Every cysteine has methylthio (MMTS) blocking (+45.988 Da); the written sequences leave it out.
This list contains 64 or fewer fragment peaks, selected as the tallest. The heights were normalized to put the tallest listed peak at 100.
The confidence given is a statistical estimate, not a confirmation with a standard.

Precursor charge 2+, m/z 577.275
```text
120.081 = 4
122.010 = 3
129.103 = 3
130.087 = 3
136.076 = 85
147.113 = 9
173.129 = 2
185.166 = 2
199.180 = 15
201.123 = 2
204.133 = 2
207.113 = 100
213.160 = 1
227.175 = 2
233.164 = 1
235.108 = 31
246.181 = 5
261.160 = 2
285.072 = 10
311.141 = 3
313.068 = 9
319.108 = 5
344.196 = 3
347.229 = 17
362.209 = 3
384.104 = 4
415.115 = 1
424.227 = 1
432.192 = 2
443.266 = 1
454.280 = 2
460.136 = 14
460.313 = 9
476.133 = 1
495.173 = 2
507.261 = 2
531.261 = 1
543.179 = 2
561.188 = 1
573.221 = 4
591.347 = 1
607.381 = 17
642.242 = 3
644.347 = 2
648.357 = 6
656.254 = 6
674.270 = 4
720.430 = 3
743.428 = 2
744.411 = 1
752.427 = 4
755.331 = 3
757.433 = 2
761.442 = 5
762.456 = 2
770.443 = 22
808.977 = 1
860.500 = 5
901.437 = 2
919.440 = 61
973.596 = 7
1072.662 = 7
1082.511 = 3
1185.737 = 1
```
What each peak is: 120.08 -> imm F, 129.10 -> y1-H2O, 130.09 -> y1-NH3, 136.08 -> imm Y, 147.11 -> y1, 173.13 -> internal TV-CO, 201.12 -> internal TV, 207.11 -> a2, 233.16 -> internal FI-CO, 235.11 -> b2, 246.18 -> y2, 261.16 -> internal FI, 285.07 -> internal YC-CO, 311.14 -> internal YF, 313.07 -> internal YC, 344.20 -> internal FIT-H2O, 347.23 -> y3, 362.21 -> internal FIT, 384.10 -> b3, 460.14 -> internal CYF, 460.31 -> y4, 476.13 -> internal YCY, 573.22 -> internal CYFI, 607.38 -> y5, 752.43 -> y6-H2O, 770.44 -> y6, 901.44 -> y7-H2O, 919.44 -> y7, 1082.51 -> y8
Shortlist:
* AYCYFITVK, confident, 99%
Backbone bonds with an ion: 8 of 8 | Protein's organism: Rattus norvegicus | Observed mass: 1152.535 Da | Residues the ladder does not order: none

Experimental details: The sample was prepared from Rattus norvegicus. The sample: strain: BXH6 recombinant inbred; material: liver; genotype: Tuft1 nonsense mutant. Protease used: trypsin. Instrument: Orbitrap Exploris 480, HCD.